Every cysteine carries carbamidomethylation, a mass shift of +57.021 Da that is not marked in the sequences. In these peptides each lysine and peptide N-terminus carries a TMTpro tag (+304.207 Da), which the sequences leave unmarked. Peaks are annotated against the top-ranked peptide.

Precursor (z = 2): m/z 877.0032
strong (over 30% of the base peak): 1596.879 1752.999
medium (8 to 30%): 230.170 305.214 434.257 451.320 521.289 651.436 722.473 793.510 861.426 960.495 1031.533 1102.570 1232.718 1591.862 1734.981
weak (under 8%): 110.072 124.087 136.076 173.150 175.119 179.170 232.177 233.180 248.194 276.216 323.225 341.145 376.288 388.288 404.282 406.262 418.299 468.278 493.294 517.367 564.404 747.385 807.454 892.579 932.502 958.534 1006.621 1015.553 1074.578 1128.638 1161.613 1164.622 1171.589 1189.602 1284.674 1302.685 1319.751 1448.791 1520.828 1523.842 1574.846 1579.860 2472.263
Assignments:
whole tag 305.214
PEN internal 341.145
a1 406.262
b1 434.257
y1 451.320
a2 493.294
b2 521.289
y2 564.404
y3 651.436
y4 722.473
b4 747.385
y5 793.510
b5 861.426
y6 892.579
a6 932.502
b6 960.495
y7 1006.621
b7 1031.533
a8 1074.578
b8 1102.570
a9 1161.613
b9-18 1171.589
b9 1189.602
y9 1232.718
b10-18 1284.674
b10 1302.685
y10 1319.751
prec 1752.999
Proposed sequence: ESPENVAASLK
Reliability: 0.99
PTMs: only the fixed ones
Chemical formula: C64[13C]14H131N15[15N]4O25
Calculated mass: 1751.9915 Da
Explained intensity: 67%
Bonds covered: 9 of 10
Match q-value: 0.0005
Protein match: Arf-GAP with coiled-coil, ANK repeat and PH domain-containing protein (ACAP2, A0A9F5IRJ6)
Residues: 490-500
Taxon: Python bivittatus
Neutral mass: 1751.992 Da
Order not fixed by the main ion series: P3-E4

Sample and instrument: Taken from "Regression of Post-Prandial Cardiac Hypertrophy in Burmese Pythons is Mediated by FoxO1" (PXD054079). The sample was prepared from Python bivittatus. Recorded for this sample: material: heart ventricle tissue; mixed: pooled feeding timepoints (TMT multiplex). Proteins were proteolysed with trypsin. Recorded on Q Exactive HF-X. The software merged each recognised isotope cluster into one peak at charge 1.